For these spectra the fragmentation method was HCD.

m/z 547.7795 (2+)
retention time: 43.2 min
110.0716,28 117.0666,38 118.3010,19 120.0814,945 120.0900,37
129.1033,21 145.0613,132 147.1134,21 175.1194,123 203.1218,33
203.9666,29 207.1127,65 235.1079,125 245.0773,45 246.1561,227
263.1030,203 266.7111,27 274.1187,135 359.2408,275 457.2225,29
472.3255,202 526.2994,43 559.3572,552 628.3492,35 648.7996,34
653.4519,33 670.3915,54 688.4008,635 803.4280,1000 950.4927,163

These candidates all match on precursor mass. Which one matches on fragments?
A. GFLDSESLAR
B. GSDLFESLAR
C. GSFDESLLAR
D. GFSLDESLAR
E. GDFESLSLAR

(C)
Match counts for b and y ions: 3 for A, 5 for B, 9 for C, 4 for D and 4 for E.

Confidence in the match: very strong
Annotation: 803.4280 is y7 | 120.0814 is imm F | 688.4008 is y6 | 559.3572 is y5 | 359.2408 is y3 | 246.1561 is y2 | 263.1030 is int FD | 472.3255 is y4 | 950.4927 is y8 | 274.1187 is b3-H2O | 145.0613 is b2 | 235.1079 is int SF | 175.1194 is y1 | 207.1127 is int SF-CO | 670.3915 is y6-H2O | 245.0773 is int DE | 117.0666 is a2